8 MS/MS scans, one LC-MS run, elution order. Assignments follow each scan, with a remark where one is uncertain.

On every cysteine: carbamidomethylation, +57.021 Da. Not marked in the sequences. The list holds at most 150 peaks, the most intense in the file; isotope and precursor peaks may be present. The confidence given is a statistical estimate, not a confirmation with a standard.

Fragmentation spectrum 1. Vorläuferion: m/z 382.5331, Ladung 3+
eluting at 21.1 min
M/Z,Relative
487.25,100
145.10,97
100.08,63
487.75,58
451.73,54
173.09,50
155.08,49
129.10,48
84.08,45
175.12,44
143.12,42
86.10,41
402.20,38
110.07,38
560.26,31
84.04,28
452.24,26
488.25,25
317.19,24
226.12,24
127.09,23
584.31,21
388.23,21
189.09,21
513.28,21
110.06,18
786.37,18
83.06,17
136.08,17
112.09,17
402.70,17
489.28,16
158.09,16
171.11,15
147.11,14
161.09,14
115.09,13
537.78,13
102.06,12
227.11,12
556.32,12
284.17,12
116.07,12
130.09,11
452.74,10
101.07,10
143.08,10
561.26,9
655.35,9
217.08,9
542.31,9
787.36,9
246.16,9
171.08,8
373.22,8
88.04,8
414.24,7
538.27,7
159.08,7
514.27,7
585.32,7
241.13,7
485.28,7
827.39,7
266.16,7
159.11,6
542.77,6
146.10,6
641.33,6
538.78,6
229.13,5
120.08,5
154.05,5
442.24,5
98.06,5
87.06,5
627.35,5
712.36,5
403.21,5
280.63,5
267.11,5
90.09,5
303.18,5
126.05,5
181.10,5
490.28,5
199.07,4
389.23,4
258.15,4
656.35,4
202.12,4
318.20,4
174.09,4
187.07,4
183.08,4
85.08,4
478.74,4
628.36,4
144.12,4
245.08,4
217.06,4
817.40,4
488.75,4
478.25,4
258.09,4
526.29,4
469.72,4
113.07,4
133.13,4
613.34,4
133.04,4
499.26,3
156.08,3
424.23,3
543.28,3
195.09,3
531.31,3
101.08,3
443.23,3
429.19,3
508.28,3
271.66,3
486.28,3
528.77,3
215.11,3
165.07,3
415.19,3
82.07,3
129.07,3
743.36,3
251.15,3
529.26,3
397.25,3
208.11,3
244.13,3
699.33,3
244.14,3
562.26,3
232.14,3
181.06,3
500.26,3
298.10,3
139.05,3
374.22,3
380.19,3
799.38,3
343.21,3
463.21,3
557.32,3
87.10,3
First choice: ATAVSRPCAGR
Estimated confidence: 95%
Competing matches: -
PTMs: only the fixed ones
Source protein: Nucleoporin NDC1 (NDC1, Q9BTX1)
Location: 2-12
Protein's organism: Homo sapiens
Marked peaks: 112.09: imm(R-NH3); 133.04: imm(C(cam)); 145.10: a2; 146.10: a2 iso1; 155.08: b2-H2O; 158.09: y1-NH3; 173.09: b2; 174.09: b2 iso1; 175.12: y1; 215.11: y2-NH3; 226.12: b3-H2O; 232.14: y2; 244.13: b3; 280.63: y5^2; 303.18: y3; 343.21: int(VSR); 402.20: y7^2; 402.70: y7^2 iso1; 403.21: y7^2 iso2; 414.24: int(AVSR); 451.73: y8^2; 452.24: y8^2 iso1; 452.74: y8^2 iso2; 463.21: y4; 478.25: y9-H2O^2; 478.74: y9-NH3^2; 487.25: y9^2; 487.75: y9^2 iso1; 488.25: y9^2 iso2; 488.75: y9^2 iso3; 528.77: y10-H2O^2; 529.26: y10-NH3^2; 537.78: y10^2; 538.27: y10^2 iso1; 538.78: y10^2 iso2; 560.26: y5; 561.26: y5 iso1; 562.26: y5 iso2; 699.33: y6-NH3; 786.37: y7-NH3; 787.36: y7-NH3 iso1

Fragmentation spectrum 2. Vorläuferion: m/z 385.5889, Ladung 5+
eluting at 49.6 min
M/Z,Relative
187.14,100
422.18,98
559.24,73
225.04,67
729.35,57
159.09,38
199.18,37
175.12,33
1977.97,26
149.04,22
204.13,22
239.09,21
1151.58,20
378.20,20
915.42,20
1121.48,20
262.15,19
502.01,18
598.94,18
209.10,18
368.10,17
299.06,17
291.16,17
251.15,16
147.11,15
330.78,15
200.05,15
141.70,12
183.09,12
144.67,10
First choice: TLDAHEDKVWGLHCSR
Estimated confidence: 90%
Competing matches: -
PTMs: only the fixed ones
Source protein: Transducin beta-like protein 3 (TBL3, Q12788)
Location: 600-615
Protein's organism: Homo sapiens
Marked peaks: 159.09: imm(W); 175.12: y1; 187.14: a2; 209.10: int(AH); 251.15: int(LH); 262.15: y2; 422.18: y3; 559.24: y4; 729.35: y6; 915.42: y7

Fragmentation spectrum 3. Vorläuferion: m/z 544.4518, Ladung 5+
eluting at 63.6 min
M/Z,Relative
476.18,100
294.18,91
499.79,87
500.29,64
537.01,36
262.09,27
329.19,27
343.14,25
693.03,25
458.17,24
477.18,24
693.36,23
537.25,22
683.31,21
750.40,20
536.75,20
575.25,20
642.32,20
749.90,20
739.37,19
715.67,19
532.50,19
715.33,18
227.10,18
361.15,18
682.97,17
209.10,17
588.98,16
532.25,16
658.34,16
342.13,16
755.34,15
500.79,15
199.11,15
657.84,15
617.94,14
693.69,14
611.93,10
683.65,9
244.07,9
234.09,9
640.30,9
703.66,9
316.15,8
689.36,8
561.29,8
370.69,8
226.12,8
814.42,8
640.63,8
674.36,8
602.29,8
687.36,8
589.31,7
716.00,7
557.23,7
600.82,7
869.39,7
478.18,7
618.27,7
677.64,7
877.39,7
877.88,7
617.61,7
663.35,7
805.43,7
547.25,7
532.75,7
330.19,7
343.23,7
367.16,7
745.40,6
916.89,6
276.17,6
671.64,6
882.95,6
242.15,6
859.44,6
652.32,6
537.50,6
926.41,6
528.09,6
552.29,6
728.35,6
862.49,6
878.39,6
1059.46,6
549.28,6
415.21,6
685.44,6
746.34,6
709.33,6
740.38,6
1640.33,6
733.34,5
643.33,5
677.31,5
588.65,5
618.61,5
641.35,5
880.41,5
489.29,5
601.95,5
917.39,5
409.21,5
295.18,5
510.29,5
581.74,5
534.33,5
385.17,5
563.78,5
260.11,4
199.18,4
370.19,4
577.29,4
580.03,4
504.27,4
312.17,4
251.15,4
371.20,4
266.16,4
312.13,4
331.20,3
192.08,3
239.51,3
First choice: CTVDVPEDLREACANENAHKDFK
Estimated confidence: 90%
Competing matches: -
PTMs: only the fixed ones
Source protein: RNA-binding protein FXR1 (FXR1, P51114)
Location: 129-151
Protein's organism: Homo sapiens
Marked peaks: 234.09: a2; 244.07: b2-H2O; 262.09: b2; 276.17: y2-H2O; 294.18: y2; 295.18: y2 iso1; 316.15: int(TVD); 342.13: int(PED); 343.14: b3-H2O; 361.15: b3; 409.21: y3; 458.17: b4-H2O; 476.18: b4; 477.18: b4 iso1; 547.25: a5; 557.23: b5-H2O; 575.25: b5; 674.36: y5; 682.97: y17^3; 683.31: y17^3 iso1; 683.65: y17^3 iso2; 715.33: y18^3; 715.67: y18^3 iso1; 716.00: y18^3 iso2; 745.40: y6; 859.44: y7

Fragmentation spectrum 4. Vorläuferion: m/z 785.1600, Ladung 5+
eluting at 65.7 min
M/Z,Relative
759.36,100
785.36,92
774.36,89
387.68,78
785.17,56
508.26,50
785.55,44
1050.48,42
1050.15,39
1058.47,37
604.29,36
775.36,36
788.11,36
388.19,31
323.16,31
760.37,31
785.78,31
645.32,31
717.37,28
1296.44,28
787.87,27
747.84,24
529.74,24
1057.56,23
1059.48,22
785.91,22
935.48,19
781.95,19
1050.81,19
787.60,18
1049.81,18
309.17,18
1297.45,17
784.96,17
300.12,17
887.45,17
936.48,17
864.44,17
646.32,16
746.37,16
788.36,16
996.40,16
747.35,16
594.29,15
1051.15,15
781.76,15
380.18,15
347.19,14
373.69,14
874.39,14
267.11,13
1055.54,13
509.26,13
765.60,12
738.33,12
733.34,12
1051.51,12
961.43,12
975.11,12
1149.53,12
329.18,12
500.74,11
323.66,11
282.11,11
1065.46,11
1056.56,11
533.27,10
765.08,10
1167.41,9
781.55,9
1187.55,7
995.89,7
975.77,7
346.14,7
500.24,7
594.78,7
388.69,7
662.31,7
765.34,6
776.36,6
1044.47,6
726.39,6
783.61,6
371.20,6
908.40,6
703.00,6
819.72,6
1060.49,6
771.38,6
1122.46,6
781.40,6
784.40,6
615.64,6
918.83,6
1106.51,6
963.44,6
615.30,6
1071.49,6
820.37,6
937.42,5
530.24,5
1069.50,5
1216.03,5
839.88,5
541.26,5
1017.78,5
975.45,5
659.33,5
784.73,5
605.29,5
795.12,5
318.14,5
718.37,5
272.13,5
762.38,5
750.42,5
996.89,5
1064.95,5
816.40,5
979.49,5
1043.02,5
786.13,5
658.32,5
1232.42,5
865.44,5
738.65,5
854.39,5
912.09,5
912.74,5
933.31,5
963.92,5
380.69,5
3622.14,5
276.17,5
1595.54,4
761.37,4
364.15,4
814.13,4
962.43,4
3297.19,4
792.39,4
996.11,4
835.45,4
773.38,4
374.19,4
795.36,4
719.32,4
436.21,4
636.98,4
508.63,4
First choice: DRVHHEPQLSDKVHN(deam)DAQSFDYDHDAFLGAEEAK
Estimated confidence: 80%
Competing matches: DRVHHEPQLSDKVHNDAQ(deam)SFDYDHDAFLGAEEAK - 10%; DRVHHEPQ(deam)LSDKVHNDAQSFDYDHDAFLGAEEAK - 5%
These differ only in where the modification sits.
Source protein: Calumenin (CALU, O43852)
Location: 26-59
Protein's organism: Homo sapiens
Marked peaks for the leading candidate: 267.11: int(HE); 323.16: b5^2; 323.66: b5^2 iso1; 329.18: y3-H2O; 347.19: y3; 371.20: b3; 387.68: b6^2; 388.19: b6^2 iso1; 388.69: b6^2 iso2; 436.21: b7^2; 500.24: b8^2; 508.26: b4; 509.26: b4 iso1; 541.26: int(PQLSD); 594.29: y11^2; 594.78: y11^2 iso1; 604.29: y6; 636.98: b16^3; 645.32: b5; 646.32: b5 iso1; 717.37: y7; 718.37: y7 iso1; 733.34: y13^2; 746.37: a6; 762.38: b13-H2O^2; 771.38: b13^2; 774.36: b6; 775.36: b6 iso1; 776.36: b6 iso2; 781.55: prec-H2O^5; 781.76: prec-NH3^5; 819.72: b21^3; 854.39: b7-NH3; 864.44: y8; 865.44: y8 iso1; 908.40: y24^3; 935.48: y9; 936.48: y9 iso1; 937.42: y25^3; 975.11: y26^3; 975.45: y26^3 iso1; 975.77: y26^3 iso2; 1017.78: y27^3; 1050.15: y28^3; 1050.48: y28^3 iso1; 1050.81: y28^3 iso2; 1051.15: y28^3 iso3; 1064.95: y19^2; 1065.46: y19^2 iso1; 1122.46: y20^2; 1149.53: b30^3; 1187.55: y11

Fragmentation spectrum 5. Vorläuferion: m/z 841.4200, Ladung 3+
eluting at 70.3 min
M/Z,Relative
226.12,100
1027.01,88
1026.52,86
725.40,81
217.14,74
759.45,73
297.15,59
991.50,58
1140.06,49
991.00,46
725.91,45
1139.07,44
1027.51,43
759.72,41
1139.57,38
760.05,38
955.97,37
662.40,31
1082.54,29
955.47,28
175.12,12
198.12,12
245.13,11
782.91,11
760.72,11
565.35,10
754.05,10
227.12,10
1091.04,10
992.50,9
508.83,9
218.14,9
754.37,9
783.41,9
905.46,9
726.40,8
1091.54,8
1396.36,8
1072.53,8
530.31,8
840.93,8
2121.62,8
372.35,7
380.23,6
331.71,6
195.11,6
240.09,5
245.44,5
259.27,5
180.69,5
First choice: MLPQAATEDDIRGQLQSHGVQAR selected as M+1
Estimated confidence: 75%
Competing matches: MLPQ(deam)AATEDDIRGQLQSHGVQAR - 15%
A deamidated peptide is hard to tell from a heavier isotope of the unmodified one.
Source protein: RNA-binding protein 10 (RBM10, P98175)
Location: 135-157
Protein's organism: Homo sapiens
Marked peaks for the leading candidate: 175.12: y1; 198.12: int(PQ-CO); 217.14: a2; 218.14: a2 iso1; 226.12: int(PQ); 227.12: int(PQ) iso1; 245.13: b2; 297.15: int(PQA); 530.31: y5; 725.40: y13^2; 725.91: y13^2 iso1; 726.40: y13^2 iso2; 759.72: y21^3; 760.05: y21^3 iso1; 782.91: y14^2; 955.47: y17^2; 955.97: y17^2 iso1; 991.00: y18^2; 991.50: y18^2 iso1; 1026.52: y19^2; 1139.07: y21^2; 1139.57: y21^2 iso1

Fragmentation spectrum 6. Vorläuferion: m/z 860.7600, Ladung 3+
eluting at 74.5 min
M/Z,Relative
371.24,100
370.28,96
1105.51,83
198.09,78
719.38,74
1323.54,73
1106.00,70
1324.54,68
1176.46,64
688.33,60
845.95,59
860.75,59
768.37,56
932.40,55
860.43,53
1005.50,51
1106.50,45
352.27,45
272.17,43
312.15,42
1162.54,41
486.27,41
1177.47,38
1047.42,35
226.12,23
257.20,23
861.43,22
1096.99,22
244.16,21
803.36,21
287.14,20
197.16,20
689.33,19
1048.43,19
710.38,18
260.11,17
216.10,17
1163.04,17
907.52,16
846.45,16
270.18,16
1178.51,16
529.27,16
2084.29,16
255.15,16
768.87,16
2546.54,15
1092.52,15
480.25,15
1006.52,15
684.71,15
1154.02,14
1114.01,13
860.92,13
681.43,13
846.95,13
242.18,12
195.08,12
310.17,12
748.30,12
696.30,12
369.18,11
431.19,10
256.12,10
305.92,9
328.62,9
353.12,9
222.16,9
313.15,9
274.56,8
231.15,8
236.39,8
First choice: KKLPVDSVFNKFEDEDSDDVPR selected as M+1
Estimated confidence: 90%
Competing matches: -
PTMs: none
Source protein: RNA-binding protein 25 (RBM25, P49756)
Location: 687-708
Protein's organism: Homo sapiens
Marked peaks: 242.18: int(KL); 255.15: y2-NH3; 257.20: b2; 272.17: y2; 312.15: int(PVD); 352.27: b3-H2O; 370.28: b3; 371.24: y3; 486.27: y4; 681.43: b6; 688.33: y6; 689.33: y6 iso1; 803.36: y7; 860.43: prec^3; 932.40: y8; 1047.42: y9; 1048.43: y9 iso1; 1096.99: y19-NH3^2; 1105.51: y19^2; 1176.46: y10; 1177.47: y10 iso1; 1323.54: y11; 1324.54: y11 iso1

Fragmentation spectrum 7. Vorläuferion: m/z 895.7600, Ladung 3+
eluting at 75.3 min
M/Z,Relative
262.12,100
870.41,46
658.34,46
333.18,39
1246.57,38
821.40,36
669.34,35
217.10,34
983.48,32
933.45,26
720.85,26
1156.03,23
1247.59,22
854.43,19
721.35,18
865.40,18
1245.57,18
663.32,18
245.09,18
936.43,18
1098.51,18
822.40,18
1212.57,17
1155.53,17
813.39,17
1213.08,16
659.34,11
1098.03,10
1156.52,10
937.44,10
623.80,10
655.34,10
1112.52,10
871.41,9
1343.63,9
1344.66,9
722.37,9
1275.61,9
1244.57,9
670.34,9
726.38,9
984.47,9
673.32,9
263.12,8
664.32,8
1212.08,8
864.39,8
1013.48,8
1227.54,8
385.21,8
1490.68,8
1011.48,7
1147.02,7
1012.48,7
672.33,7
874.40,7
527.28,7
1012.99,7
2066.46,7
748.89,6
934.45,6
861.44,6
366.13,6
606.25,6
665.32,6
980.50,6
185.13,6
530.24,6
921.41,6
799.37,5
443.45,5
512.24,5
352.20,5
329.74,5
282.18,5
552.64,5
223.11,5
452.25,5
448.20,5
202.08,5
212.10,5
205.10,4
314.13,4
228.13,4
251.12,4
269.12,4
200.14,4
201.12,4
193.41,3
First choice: FNIDGNNERPSPPPNVDYPLDGEK selected as M+1
Estimated confidence: 90%
Competing matches: -
PTMs: none
Source protein: Actin-related protein 10 (ACTR10, Q9NZ32)
Location: 231-254
Protein's organism: Homo sapiens
Marked peaks: 200.14: int(NI-CO); 212.10: int(PN); 228.13: int(NI); 245.09: b2-NH3; 262.12: b2; 263.12: b2 iso1; 333.18: y3; 448.20: y4; 623.80: y11^2; 658.34: y6; 659.34: y6 iso1; 663.32: y12-H2O^2; 672.33: y12^2; 720.85: y13^2; 721.35: y13^2 iso1; 821.40: y7; 822.40: y7 iso1; 936.43: y8; 937.44: y8 iso1; 1098.03: y20^2; 1147.02: y21-NH3^2; 1155.53: y21^2; 1156.03: y21^2 iso1; 1156.52: y21^2 iso2; 1212.08: y22^2; 1227.54: b11-NH3; 1244.57: b11; 1245.57: b11 iso1; 1343.63: y12

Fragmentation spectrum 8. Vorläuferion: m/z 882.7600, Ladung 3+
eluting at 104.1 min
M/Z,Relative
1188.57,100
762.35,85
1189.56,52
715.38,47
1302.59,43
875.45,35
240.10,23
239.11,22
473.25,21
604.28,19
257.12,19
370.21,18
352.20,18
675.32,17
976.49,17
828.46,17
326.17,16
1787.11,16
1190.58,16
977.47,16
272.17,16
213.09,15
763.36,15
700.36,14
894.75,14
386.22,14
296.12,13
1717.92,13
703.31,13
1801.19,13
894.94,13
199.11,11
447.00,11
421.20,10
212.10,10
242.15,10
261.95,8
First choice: QQLPTFLQQ(deam)MQNPDTLSAMSNPR
Estimated confidence: 30%
Competing matches: QQLPTFLQ(deam)QMQNPDTLSAMSNPR - 25%; QQLPTFLQQMQN(deam)PDTLSAMSNPR - 20%; QQLPTFLQQMQ(deam)NPDTLSAMSNPR - 15%
These differ only in where the modification sits.
Source protein: Ubiquilin-1 (UBQLN1, Q9UMX0)
Location: 436-458
Protein's organism: Homo sapiens
Marked peaks for the leading candidate: 199.11: int(PT); 212.10: int(NP); 213.09: int(PD); 239.11: b2-H2O; 240.10: b2-NH3; 242.15: int(QL); 257.12: b2; 272.17: y2; 352.20: b3-H2O; 370.21: b3; 386.22: y3; 473.25: y4; 604.28: y5; 675.32: y6; 715.38: b6; 762.35: y7; 763.36: y7 iso1; 828.46: b7; 875.45: y8; 976.49: y9; 1188.57: y11; 1302.59: y12

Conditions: Organism(s): Homo sapiens. Sample details: material: cultured cells; fraction: HILIC fraction 13. The sample was digested using trypsin. Fragmentation was done with HCD.